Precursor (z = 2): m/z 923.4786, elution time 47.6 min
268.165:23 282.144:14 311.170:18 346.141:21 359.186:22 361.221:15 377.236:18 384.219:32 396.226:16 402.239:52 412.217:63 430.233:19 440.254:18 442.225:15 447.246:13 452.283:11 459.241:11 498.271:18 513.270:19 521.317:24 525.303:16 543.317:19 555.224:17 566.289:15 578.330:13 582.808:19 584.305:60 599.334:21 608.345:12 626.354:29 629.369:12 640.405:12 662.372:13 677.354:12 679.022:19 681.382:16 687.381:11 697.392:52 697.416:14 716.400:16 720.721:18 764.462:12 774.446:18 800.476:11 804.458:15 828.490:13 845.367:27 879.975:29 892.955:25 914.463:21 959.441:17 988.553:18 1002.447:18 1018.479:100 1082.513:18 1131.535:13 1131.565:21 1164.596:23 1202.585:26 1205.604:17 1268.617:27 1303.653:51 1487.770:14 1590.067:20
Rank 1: STGLAITALPEDFAFHR - confident, 99%
Chemical formula: C84H128N22O25
Error: +0.3 ppm
Intensity explained: 41%
Source protein: 2-oxoglutarate dehydrogenase, mitochondrial (CHLRE_12g537200v5, A0A2K3D581)
Residues whose order the peaks leave open: T2-L4, P10-D12, F13-A14, F15-R17
What each peak is:
  402.24 a5
  412.22 b5-H2O
  430.23 b5
  442.23 y3-NH3
  459.24 y3
  525.30 b6-H2O
  543.32 b6
  566.29 y9(2+)
  626.35 b7-H2O
  677.35 y5
  697.39 b8-H2O
  828.49 b9
  879.98 y16(2+)
  914.46 p-H2O(2+)
  1018.48 y8
  1131.57 y9
  1202.59 y10
  1303.65 y11
  1487.77 y13

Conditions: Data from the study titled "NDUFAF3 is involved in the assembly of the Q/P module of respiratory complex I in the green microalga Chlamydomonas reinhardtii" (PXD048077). In terms of species, the sample is from Chlamydomonas reinhardtii. Sample conditions: material: purified mitochondria; extract: immunoprecipitation eluate. The peptides come from proteins digested with trypsin. Spectra from Q Exactive.